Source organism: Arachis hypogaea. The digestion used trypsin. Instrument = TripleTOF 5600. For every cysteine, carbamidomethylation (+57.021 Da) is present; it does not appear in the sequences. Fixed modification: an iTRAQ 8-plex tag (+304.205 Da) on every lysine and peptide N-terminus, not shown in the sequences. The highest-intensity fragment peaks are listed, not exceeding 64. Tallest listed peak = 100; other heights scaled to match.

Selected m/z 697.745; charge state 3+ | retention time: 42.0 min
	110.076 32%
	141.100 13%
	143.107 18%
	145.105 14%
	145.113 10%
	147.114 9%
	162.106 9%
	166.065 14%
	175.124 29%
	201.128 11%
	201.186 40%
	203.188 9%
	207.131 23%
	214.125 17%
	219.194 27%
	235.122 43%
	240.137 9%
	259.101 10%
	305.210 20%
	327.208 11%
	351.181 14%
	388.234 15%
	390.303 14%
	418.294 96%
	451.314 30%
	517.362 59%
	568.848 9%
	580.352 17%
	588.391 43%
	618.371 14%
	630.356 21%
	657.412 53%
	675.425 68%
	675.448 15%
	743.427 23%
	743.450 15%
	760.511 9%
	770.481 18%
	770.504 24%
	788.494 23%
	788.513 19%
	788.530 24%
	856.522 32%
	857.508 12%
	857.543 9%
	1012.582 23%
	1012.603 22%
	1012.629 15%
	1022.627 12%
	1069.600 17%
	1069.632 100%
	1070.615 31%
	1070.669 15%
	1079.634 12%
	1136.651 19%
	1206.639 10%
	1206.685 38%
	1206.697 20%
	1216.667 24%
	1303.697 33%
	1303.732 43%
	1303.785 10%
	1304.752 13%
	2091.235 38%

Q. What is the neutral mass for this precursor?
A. Result 2090.213 Da; calc: (m/z − 1.00728) × 3.

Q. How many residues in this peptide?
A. Peptide length = 17 residues.

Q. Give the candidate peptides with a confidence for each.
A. LVASLPHGGVLLLENVR, 99%

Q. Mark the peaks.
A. {"305.210": "cleaved tag", "388.234": "y3", "390.303": "a1", "418.294": "b1", "517.362": "b2", "568.848": "b9²⁺", "588.391": "b3", "618.371": "b10²⁺", "630.356": "y5", "657.412": "b4-H2O", "675.425": "b4", "743.427": "y14-H2O²⁺", "743.450": "y6", "770.504": "b5-H2O", "788.513": "b5", "856.522": "y7", "1012.603": "y9", "1022.627": "b7", "1069.632": "y10", "1079.634": "b8", "1136.651": "b9", "1206.697": "y11", "1303.732": "y12", "2091.235": "parent"}

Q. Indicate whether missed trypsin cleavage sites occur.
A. None were missed.